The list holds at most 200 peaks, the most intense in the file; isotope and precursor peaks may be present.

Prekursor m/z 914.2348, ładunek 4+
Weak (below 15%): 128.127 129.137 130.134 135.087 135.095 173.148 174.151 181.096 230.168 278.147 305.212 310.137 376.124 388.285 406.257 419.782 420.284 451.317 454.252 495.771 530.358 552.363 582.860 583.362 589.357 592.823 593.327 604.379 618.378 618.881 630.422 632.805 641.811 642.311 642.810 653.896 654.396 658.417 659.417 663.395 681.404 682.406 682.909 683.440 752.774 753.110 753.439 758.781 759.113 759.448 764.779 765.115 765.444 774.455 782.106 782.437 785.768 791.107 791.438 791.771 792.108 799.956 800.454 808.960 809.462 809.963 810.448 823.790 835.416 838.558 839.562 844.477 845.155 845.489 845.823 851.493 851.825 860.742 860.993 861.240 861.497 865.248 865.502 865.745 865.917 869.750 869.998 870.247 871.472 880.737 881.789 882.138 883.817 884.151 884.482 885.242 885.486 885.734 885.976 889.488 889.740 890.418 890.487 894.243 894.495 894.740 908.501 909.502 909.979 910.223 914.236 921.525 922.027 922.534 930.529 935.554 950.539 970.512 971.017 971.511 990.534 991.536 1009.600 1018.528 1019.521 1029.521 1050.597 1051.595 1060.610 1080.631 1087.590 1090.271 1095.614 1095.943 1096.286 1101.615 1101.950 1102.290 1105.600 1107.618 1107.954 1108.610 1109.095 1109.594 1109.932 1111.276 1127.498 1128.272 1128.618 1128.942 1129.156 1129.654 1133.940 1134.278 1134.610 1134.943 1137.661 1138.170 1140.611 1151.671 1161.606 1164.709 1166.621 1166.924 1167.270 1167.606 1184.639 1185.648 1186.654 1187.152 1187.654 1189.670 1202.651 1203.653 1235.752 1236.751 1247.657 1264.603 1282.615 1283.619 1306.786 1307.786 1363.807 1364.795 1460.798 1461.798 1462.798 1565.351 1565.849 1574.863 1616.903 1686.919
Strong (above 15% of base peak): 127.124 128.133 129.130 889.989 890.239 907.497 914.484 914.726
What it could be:
  [TMTpro]-TK[TMTpro]PTQAAGPSS[Phospho]PQK[TMTpro]PPT[Phospho]PEETK[TMTpro]: 0.95
Mods: a TMTpro tag on the N-terminus, a TMTpro tag on K2, phosphorylation on S11, a TMTpro tag on K14, phosphorylation on T17 and a TMTpro tag on K22 | Precursor mass error: -4.4 ppm | Matched intensity: 65% | Cleavages seen: 14 of 21 | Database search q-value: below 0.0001 | From protein: DNA repair protein XRCC1 (XRCC1, P18887) | Location: 437-458 | Precursor neutral mass: 3652.910 Da
Annotated peaks: tag reporter 127.124, tag reporter 128.127, tag reporter 128.133, tag reporter 129.130, tag reporter 129.137, tag reporter 130.134, tag ion 305.212, internal PPT[Phospho] 376.124, b1 406.257, b2²⁺ 419.782, b2²⁺ iso1 420.284, y1 451.317, y5²⁺ 454.252, y6-H3PO4²⁺ 495.771, internal K[TMTpro]P 530.358, y2 552.363, b5²⁺ 582.860, b5²⁺ iso1 583.362, y8-H3PO4²⁺ 592.823, y8-H3PO4²⁺ iso1 593.327, b6²⁺ 618.378, b6²⁺ iso1 618.881, y8-H2O²⁺ 632.805, y8²⁺ 641.811, y8²⁺ iso1 642.311, y8²⁺ iso2 642.810, b7²⁺ 653.896, b7²⁺ iso1 654.396, internal PQK[TMTpro] 658.417, internal PQK[TMTpro] iso1 659.417, y3-H2O 663.395, y3 681.404, b8²⁺ 682.406, b8²⁺ iso1 682.909, b10²⁺ 774.455, b14³⁺ 791.438, b14³⁺ iso1 791.771, b14³⁺ iso2 792.108, b11-H3PO4²⁺ 808.960, b11-H3PO4²⁺ iso1 809.462, b11-H3PO4²⁺ iso2 809.963, y4 810.448, b15³⁺ 823.790, b2 838.558, b2 iso1 839.562, y5-H2O 889.488, precursor-H3PO4⁴⁺ 889.740, precursor-H3PO4⁴⁺ iso1 889.989, precursor-H3PO4⁴⁺ iso2 890.239, precursor-H3PO4⁴⁺ iso3 890.487, y5 907.497, y5 iso1 908.501, y5 iso2 909.502, precursor-NH3⁴⁺ 909.979, precursor-NH3⁴⁺ iso1 910.223, precursor⁴⁺ 914.236, precursor⁴⁺ iso1 914.484, y6-H3PO4 990.534, y6-H3PO4 iso1 991.536, y7-H3PO4 1087.590, b14-H3PO4²⁺ 1137.661, b14-H3PO4²⁺ iso1 1138.170, b5 1164.709, y8-H3PO4 1184.639, y8-H3PO4 iso1 1185.648, b14²⁺ 1186.654, b14²⁺ iso1 1187.152, b14²⁺ iso2 1187.654, b6 1235.752, b6 iso1 1236.751, y8-H2O 1264.603, y8 1282.615, y8 iso1 1283.619, b7 1306.786, b7 iso1 1307.786, b8 1363.807, b11-H3PO4 1616.903

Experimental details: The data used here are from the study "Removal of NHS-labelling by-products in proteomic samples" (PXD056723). Species listed for the study: Homo sapiens and Bos taurus. Experimental condition: strain: Expi293; material: cell line tryptic peptides; treatment: pooled quench conditions; extract: phosphopeptide enriched (Zr IMAC); pooled channels: Tris, hydroxylamine, methylamine quench. enzyme=trypsin. Mass spectrometer Orbitrap Ascend, fragmentation HCD.